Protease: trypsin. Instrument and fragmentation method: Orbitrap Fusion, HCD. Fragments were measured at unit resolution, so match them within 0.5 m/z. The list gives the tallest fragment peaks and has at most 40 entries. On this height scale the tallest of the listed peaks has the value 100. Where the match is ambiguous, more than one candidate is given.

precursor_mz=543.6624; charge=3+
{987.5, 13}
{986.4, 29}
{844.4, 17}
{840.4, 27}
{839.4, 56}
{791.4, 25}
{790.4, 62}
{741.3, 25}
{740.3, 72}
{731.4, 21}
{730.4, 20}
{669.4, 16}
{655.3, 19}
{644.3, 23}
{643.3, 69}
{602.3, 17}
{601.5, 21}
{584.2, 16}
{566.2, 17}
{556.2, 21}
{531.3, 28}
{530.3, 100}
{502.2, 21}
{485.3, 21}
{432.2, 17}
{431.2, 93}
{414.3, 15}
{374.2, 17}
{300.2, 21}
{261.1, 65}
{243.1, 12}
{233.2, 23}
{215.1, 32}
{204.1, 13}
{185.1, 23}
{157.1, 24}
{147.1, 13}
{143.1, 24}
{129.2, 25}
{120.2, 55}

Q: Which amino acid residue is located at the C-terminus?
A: Lysine, symbol K.

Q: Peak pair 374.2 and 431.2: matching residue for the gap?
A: The spacing comes out at 57.0. That corresponds to glycine (G), residue mass 57.0.

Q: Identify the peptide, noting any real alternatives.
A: AIAKDLGAVFLVGIGGK, probability 0.99

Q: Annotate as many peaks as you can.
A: 120.2 immonium F | 147.1 y1 | 157.1 a2 | 185.1 b2 | 204.1 y2 | 243.1 y3-H2O | 261.1 y3 | 374.2 y4 | 431.2 y5 | 432.2 y5 isotope | 530.3 y6 | 531.3 y6 isotope | 566.2 y12²⁺ | 643.3 y7 | 644.3 y7 isotope | 669.4 b7 | 740.3 b8 | 741.3 b8 isotope | 790.4 y8 | 791.4 y8 isotope | 839.4 b9 | 840.4 b9 isotope | 986.4 b10 | 987.5 b10 isotope